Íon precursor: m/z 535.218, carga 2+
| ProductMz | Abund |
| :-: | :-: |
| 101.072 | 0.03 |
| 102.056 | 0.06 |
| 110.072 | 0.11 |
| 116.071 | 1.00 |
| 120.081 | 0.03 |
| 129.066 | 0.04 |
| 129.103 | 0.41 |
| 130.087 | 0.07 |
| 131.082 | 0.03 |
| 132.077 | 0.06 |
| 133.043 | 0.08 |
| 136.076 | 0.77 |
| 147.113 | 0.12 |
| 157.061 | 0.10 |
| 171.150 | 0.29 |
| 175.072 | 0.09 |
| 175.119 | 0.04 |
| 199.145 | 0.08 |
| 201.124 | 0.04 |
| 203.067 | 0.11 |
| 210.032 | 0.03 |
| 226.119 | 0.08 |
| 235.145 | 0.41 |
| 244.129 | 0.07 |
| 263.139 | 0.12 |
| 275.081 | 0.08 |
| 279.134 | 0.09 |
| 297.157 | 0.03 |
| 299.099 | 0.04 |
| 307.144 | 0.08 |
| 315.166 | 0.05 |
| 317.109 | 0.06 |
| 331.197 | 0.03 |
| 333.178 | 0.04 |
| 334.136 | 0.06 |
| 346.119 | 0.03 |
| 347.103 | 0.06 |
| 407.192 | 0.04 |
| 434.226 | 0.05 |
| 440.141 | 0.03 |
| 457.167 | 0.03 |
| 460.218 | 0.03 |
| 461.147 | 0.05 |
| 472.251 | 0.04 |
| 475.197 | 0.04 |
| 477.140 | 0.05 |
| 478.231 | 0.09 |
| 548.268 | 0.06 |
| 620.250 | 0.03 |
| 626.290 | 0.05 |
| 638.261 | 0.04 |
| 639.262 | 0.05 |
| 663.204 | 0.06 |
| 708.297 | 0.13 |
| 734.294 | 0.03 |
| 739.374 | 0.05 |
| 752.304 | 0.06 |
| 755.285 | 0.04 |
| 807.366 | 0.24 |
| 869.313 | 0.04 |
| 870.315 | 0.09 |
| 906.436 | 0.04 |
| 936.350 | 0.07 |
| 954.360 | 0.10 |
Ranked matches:
1. SDNC[Carbamidomethyl]ADKYP (prob. 98%)
Chemical formula: C43H64N12O18S
Calculated monoisotopic mass: 1068.4182 Da
Matched intensity: 44%
Observed mass: 1068.421 Da
Specificity: one end was not made by the enzyme
Fragment assignments: 116.071 y1; 133.043 C(cam) immonium; 136.076 Y immonium; 175.072 a2; 203.067 b2; 279.134 y2; 299.099 b3-H2O; 315.166 internal ADK; 317.109 b3; 346.119 internal NC[Carbamidomethyl]A; 347.103 internal C[Carbamidomethyl]AD; 407.192 internal DKY; 461.147 internal DNC[Carbamidomethyl]A; 475.197 internal C[Carbamidomethyl]ADK; 477.140 b4; 478.231 internal ADKY; 663.204 b6; 936.350 b8-H2O; 954.360 b8

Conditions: Sample source (organism): Actinia fragacea. The sample: extract: SDT buffer protein extract, trypsin digest. Digested with trypsin. Instrument: Q Exactive HF; fragmentation: HCD.